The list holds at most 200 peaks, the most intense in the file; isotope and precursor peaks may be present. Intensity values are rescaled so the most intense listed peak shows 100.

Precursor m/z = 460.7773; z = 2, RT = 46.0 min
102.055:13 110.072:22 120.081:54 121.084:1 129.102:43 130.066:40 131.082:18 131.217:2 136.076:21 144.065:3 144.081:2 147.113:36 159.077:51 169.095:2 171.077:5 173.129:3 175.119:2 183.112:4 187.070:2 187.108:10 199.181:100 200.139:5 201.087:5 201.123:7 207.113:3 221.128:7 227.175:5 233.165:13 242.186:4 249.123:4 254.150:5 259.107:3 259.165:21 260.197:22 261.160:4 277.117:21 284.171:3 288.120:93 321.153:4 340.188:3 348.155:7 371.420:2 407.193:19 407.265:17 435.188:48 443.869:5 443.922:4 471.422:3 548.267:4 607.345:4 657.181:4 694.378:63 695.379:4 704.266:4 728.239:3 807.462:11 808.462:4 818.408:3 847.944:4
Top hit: IISAEFIK
Estimated confidence: 0.99
Other candidates: none
Mods: none
Formula: C44H73N9O12
Share of listed intensity explained: 60%
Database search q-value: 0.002
Precursor neutral mass: 919.540 Da
Fragment ions: y1 = 147.113, y2 = 260.197, y3 = 407.265, y5 = 607.345, y6 = 694.378, y7 = 807.462, b2 = 227.175, y1-H2O = 129.102, y2-H2O = 242.186, a2 = 199.181, internal-SAE = 288.120, internal-AEF = 348.155, internal-SAEF = 435.188, E immonium = 102.055, F immonium = 120.081, F immonium 13C = 121.084, y6 13C = 695.379, y7 13C = 808.462

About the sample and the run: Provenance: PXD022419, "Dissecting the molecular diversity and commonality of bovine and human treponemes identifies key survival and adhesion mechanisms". Recorded for this sample: material: cell pellet. The protease used was trypsin. Data were collected on Q Exactive.